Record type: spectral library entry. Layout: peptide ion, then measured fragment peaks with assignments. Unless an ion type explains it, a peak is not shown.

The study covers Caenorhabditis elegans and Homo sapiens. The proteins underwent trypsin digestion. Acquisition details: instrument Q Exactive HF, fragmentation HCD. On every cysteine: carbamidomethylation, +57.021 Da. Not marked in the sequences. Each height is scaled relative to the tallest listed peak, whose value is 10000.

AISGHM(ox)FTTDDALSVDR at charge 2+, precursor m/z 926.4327
157.133 ... 2474 [a2]
175.119 ... 9717 [y1]
185.129 ... 2974 [b2]
438.247 ... 3474 [a5]
466.242 ... 3552 [b5]
476.248 ... 2283 [y4]
660.367 ... 4803 [y6]
775.393 ... 2390 [y7]
834.370 ... 2193 [y15++]
894.429 ... 10000 [parent-CH4SO++]
991.469 ... 3040 [y9]
1092.513 ... 5242 [y10]
1239.579 ... 6806 [y11]
1322.615 ... 6887 [y12-CH4SO]
1386.624 ... 2586 [y12]
Estimated confidence: 99%